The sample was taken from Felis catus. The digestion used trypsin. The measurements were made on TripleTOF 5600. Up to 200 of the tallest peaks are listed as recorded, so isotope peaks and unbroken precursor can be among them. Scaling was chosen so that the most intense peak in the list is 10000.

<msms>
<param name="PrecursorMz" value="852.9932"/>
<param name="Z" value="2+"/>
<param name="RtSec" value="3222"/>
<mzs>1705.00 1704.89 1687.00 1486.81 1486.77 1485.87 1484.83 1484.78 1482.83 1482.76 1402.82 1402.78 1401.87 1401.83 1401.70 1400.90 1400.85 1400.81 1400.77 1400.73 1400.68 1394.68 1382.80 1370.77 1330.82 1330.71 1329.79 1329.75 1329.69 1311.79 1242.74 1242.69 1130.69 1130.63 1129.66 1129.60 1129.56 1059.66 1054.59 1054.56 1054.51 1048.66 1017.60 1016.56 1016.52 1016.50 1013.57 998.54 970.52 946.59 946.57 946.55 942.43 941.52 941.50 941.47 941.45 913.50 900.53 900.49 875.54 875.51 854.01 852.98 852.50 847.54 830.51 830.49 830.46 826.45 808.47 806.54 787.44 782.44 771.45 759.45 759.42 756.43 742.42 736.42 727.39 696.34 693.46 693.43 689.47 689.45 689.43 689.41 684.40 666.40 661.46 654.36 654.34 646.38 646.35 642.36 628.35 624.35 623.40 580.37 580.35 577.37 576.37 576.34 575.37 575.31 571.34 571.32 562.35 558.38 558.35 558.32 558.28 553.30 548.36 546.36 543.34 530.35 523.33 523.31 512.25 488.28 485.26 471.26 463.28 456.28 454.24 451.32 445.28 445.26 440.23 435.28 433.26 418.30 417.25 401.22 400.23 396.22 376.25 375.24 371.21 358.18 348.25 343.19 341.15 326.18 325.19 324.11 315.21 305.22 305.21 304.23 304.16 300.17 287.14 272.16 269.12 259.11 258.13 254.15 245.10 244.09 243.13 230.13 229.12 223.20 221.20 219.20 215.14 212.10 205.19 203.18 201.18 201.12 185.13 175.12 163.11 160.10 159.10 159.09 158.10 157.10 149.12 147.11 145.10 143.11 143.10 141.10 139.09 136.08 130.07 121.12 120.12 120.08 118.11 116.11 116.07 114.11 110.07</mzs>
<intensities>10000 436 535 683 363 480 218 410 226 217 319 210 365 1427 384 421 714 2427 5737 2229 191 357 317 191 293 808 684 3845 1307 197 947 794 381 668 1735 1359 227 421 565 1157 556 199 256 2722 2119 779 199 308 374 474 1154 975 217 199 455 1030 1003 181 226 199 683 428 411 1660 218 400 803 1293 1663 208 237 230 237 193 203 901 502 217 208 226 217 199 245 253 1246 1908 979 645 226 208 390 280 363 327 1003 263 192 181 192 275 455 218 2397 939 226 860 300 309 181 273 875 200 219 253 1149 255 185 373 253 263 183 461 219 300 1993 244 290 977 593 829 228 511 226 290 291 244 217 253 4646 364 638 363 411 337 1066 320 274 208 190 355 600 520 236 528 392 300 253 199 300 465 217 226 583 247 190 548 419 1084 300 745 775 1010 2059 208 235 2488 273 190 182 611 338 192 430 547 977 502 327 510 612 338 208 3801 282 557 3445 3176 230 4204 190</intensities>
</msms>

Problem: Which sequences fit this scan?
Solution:
1. (itraq8)-ASLLWALASALER	high

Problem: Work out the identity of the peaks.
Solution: 175.12 y1, 304.16 y2, 417.25 y3, 488.28 y4, 575.31 y5, 646.35 y6, 759.45 y7, 830.46 y8, 1016.56 y9, 1129.66 y10, 1242.74 y11, 1329.75 y12, 376.25 b1, 463.28 b2, 576.37 b3, 689.45 b4, 875.54 b5, 946.57 b6, 1059.66 b7, 1130.69 b8, 287.14 y2-17, 471.26 y4-17, 628.35 y6-18, 742.42 y7-17, 371.21 y7-18(2+), 998.54 y9-18, 558.35 b3-18, 348.25 a1, 435.28 a2, 548.36 a3, 661.46 a4, 847.54 a5, 1705.00 p, 159.09 imm W, 114.11 reporter, 116.11 reporter, 118.11 reporter, 120.12 reporter, 121.12 reporter, 160.10 imm W+i, 577.37 b3+i

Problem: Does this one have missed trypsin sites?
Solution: None were missed.

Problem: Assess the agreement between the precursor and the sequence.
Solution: Calc. m/z 853.0011, error -9.3 ppm.